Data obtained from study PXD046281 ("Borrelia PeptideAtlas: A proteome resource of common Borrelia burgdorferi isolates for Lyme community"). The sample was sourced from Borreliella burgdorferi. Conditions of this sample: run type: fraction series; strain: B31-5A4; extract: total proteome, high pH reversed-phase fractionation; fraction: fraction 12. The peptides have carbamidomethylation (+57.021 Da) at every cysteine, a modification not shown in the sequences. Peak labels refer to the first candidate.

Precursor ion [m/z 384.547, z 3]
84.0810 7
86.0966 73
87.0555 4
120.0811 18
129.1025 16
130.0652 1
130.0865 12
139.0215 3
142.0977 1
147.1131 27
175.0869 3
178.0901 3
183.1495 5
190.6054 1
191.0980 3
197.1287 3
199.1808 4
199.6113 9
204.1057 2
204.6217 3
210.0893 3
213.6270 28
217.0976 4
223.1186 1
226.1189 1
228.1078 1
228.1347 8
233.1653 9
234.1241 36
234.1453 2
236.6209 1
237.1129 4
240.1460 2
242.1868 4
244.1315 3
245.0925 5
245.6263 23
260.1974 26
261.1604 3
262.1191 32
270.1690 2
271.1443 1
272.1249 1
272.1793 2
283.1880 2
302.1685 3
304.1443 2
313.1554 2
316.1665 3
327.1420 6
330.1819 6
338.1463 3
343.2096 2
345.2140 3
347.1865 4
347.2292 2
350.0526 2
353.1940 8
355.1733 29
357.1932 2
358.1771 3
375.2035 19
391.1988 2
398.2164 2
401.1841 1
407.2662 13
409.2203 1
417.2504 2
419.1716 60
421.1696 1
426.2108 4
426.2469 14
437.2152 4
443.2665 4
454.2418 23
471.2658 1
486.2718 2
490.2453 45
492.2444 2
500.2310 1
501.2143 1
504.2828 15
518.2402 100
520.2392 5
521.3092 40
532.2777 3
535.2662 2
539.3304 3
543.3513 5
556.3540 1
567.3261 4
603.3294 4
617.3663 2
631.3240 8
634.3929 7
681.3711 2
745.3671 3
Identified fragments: [(147.11, "y(1) +K"), (260.20, "y(2) +I"), (407.27, "y(3) +F"), (521.31, "y(4) +N"), (261.16, "y(4)(2+)"), (634.39, "y(5) +I"), (304.14, "b(2) +M(ox)R"), (419.17, "b(3) +D"), (210.09, "b(3)(2+)"), (518.24, "b(4) +V"), (631.32, "b(5) +I"), (316.17, "b(5)(2+)"), (745.37, "b(6) +N"), (129.10, "y(1)-H2O"), (130.09, "y(1)-NH3"), (242.19, "y(2)-H2O"), (504.28, "y(4)-NH3"), (617.37, "y(5)-NH3"), (240.15, "b(2)-CH4SO"), (355.17, "b(3)-CH4SO"), (454.24, "b(4)-CH4SO"), (500.23, "b(4)-H2O"), (501.21, "b(4)-NH3"), (567.33, "b(5)-CH4SO"), (681.37, "b(6)-CH4SO"), (490.25, "a(4)"), (603.33, "a(5)"), (228.13, "int. IN"), (234.12, "int. NF-CO"), (262.12, "int. NF"), (375.20, "int. INF"), (84.08, "immonium K-NH3"), (86.10, "immonium L/I"), (87.06, "immonium N"), (120.08, "immonium F")]
Suggested sequence: M(ox)RDVINFIK (confidence 99%)
Cleavages seen: 7 of 8; Precursor neutral mass: 1150.619 Da; Order not shown by the fragments: M1-R2